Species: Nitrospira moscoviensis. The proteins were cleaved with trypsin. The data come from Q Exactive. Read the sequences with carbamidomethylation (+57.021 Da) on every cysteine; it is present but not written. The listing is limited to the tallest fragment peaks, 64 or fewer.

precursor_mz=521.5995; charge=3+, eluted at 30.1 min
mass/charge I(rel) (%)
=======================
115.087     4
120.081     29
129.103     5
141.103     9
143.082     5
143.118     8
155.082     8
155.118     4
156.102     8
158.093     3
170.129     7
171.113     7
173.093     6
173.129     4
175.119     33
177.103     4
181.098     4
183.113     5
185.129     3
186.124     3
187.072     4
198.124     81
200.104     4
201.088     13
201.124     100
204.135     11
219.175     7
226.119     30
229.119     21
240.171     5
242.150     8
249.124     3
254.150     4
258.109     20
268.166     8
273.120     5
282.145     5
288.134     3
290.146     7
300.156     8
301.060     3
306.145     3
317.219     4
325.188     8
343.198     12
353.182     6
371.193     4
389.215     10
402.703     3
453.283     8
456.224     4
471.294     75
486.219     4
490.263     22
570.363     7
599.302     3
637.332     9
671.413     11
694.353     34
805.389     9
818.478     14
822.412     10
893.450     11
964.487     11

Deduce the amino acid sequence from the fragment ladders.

The neutral mass is 1561.777 Da for the 3+ precursor at m/z 521.5995.

Reading the y ions from the C-terminus, with water plus a proton (19.018) as the start:
y1 175.119: +156.101 = R
y2 290.146: +115.027 = D
y3 389.215: +99.069 = V
y4 490.263: +101.048 = T
y5 637.332: +147.069 = F
y6 694.353: +57.021 = G
y7 822.412: +128.059 = Q
y8 893.450: +71.038 = A
y9 964.487: +71.037 = A
The last y ion falls 598.30 short of MH+, which corresponds to an unread stretch

b series (read from the N-terminus; start 1.007, a proton):
b2 229.119: +228.112 = a gap that could be D + L/I, or E + V, or M + P
b3 300.156: +71.037 = A
b(n) 486.219: +186.063 = a gap that could be W, or A + D, or E + G
b(n) 599.302: +113.083 = L/I

That gives <gap 228.112>A<gap 186.063>LAAQGFTVDR; these steps do not settle the rest. L stands for leucine or isoleucine, which have the same mass.

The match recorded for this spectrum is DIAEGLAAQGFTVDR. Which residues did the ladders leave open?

DI accounts for the 228.112 gap (calc. 228.111).
EG accounts for the 186.063 gap (calc. 186.064).
The whole peptide comes to 1561.774 Da, against 1561.777 measured.

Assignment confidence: high, 99%
Annotation:
175.119	y(1)
290.146	y(2)
389.215	y(3)
490.263	y(4)
637.332	y(5)
694.353	y(6)
822.412	y(7)
893.450	y(8)
964.487	y(9)
229.119	b(2)
300.156	b(3)
486.219	b(5)
599.302	b(6)
158.093	y(1)-NH3
273.120	y(2)-NH3
805.389	y(7)-NH3
402.703	y(7)-H2O^2+
282.145	b(3)-H2O
201.124	a(2)
115.087	int(AA-CO)
143.082	int(AA)
143.118	int(GL-CO)
171.113	int(GL)
173.093	int(AE-CO)
185.129	int(IA)
187.072	int(EG)
200.104	int(AQ)
201.088	int(AE)
242.150	int(GLA)
249.124	int(FT)
258.109	int(AEG)
288.134	int(GFT-H2O)
306.145	int(GFT)
371.193	int(IAEG)
120.081	imm. F